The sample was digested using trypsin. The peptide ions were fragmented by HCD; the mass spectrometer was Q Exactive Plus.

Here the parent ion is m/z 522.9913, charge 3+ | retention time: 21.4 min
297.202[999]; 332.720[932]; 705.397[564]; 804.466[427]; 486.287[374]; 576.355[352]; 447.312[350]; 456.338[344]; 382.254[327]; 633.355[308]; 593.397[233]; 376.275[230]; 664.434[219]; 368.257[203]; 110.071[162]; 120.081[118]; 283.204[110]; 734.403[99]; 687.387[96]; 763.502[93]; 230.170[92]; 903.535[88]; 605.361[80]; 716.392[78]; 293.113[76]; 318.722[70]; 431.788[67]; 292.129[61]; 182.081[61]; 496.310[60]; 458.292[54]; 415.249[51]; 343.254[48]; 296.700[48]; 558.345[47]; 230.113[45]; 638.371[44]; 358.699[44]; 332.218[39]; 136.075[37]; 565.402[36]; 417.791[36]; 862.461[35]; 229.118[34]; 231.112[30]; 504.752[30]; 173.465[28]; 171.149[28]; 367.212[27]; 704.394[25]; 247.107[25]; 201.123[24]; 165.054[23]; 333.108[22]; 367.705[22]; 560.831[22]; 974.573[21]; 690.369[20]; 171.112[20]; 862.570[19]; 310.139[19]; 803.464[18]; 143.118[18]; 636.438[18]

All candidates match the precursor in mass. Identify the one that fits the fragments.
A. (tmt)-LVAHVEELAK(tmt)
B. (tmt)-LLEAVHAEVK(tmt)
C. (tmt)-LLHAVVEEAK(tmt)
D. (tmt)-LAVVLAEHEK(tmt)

C fits best. Matched fragment ions of the b and y series: 4 for A, 3 for B, 19 for C and 2 for D.

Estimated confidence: 0.99
Peak annotations:
ion	m/z
b3^2+	297.202
b4^2+	332.720
y4	705.397
y5	804.466
y3	576.355
y2	447.312
b2	456.338
b5^2+	382.254
b3	593.397
y1	376.275
b4	664.434
imm(H)	110.071
y4-H2O	687.387
b5	763.502
whole tag	230.170
y6	903.535
b6^2+	431.788
b7^2+	496.310
b1	343.254
y3-H2O	558.345
a3	565.402
int(VE)	229.118
int(VE-CO)	201.123
b8^2+	560.831
y7	974.573
int(AV)	171.112
b6	862.570
int(AV-CO)	143.118
a4	636.438